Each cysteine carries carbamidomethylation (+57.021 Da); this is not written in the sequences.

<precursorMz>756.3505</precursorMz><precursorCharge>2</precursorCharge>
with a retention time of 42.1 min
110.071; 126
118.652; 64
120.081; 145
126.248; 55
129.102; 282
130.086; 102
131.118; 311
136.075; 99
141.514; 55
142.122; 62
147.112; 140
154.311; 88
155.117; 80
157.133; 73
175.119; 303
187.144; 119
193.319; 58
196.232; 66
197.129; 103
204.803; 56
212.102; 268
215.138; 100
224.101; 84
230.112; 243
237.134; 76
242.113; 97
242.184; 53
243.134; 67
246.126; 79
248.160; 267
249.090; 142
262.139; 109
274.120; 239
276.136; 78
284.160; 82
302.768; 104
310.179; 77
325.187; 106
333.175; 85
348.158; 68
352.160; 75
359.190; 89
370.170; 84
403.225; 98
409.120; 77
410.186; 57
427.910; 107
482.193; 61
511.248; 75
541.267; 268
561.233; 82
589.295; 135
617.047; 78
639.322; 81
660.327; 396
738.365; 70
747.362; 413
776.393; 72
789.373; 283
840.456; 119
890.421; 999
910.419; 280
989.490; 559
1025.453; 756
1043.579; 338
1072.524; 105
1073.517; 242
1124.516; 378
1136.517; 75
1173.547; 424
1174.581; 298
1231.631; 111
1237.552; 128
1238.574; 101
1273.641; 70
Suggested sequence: GTTQVDYSAEGIDR, 99%
Modified residues: none
Theoretical neutral mass: 1510.6900 Da
Precursor mass error: -2.3 ppm
Explained intensity: 25%
Bonds covered: 8 of 13
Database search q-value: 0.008
Observed mass: 1510.686 Da
Order taken from the database: G1-Q4, E10-G11, I12-D13
Peak assignments:
y9	1025.453
y7	747.362
y6	660.327
y10	1124.516
y1	175.119
y8	910.419
y5	589.295
imm Y	136.075
y3	403.225
b3-H2O	242.113
b4-H2O	370.170

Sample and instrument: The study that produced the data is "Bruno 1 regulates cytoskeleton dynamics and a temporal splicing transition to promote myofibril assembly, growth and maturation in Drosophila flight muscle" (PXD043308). Sample from Drosophila melanogaster. Sample details: material: flight muscle. Proteolytic enzyme: trypsin. Setup: Q Exactive HF, HCD.